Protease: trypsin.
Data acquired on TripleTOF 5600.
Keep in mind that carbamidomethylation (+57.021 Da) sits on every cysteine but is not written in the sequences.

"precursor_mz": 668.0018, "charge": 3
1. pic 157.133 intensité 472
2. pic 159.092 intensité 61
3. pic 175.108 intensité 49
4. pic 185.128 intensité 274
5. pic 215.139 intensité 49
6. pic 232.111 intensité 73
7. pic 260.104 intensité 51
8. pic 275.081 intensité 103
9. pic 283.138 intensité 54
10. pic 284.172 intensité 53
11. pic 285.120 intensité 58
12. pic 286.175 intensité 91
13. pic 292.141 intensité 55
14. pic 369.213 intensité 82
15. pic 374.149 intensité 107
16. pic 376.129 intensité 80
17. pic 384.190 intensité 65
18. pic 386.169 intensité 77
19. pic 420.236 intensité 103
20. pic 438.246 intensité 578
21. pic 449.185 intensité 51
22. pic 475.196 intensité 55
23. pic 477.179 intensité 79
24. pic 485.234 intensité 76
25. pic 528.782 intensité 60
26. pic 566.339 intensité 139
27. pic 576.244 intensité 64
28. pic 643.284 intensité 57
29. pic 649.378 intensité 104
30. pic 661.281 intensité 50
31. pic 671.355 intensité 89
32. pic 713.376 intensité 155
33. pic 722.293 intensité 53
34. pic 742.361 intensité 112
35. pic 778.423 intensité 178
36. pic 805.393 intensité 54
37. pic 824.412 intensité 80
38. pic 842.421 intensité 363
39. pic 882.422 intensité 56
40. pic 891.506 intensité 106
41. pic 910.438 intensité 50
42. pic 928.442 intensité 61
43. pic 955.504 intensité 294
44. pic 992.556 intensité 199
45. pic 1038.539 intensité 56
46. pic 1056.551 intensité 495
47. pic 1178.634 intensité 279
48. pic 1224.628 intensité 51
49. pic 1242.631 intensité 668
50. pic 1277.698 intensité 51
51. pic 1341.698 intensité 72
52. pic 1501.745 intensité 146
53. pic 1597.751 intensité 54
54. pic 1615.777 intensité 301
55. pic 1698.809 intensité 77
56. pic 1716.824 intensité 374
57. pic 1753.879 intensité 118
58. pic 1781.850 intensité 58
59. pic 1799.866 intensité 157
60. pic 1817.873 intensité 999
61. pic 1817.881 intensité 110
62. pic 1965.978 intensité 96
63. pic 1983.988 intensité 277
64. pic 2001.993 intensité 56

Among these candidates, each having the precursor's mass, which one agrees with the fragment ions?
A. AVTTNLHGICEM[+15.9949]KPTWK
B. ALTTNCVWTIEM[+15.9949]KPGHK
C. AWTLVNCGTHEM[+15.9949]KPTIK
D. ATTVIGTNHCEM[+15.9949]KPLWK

ALTTNCVWTIEM[+15.9949]KPGHK (B).

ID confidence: 0.99
Ions assigned: 157.133 a2 | 159.092 imm. W | 185.128 b2 | 215.139 internal LT | 232.111 internal CV-CO | 260.104 internal CV | 275.081 internal NC | 284.172 y2 | 286.175 b3 | 292.141 internal PGH | 369.213 b4-H2O | 374.149 internal NCV | 376.129 internal TNC | 420.236 y4-H2O | 438.246 y4 | 475.196 internal TNCV | 477.179 internal TTNC | 528.782 y9^2+ | 566.339 y5 | 643.284 b6-H2O | 649.378 y6-CH4SO | 671.355 y11^2+ | 713.376 y6 | 742.361 b7-H2O | 778.423 y7-CH4SO | 824.412 y7-H2O | 842.421 y7 | 891.506 y8-CH4SO | 928.442 b16^2+ | 955.504 y8 | 992.556 y9-CH4SO | 1038.539 y9-H2O | 1056.551 y9 | 1178.634 y10-CH4SO | 1224.628 y10-H2O | 1242.631 y10 | 1277.698 y11-CH4SO | 1341.698 y11 | 1501.745 y12 | 1597.751 y13-H2O | 1615.777 y13 | 1698.809 y14-H2O | 1716.824 y14 | 1753.879 y15-CH4SO | 1799.866 y15-H2O | 1817.873 y15 | 2001.993 prec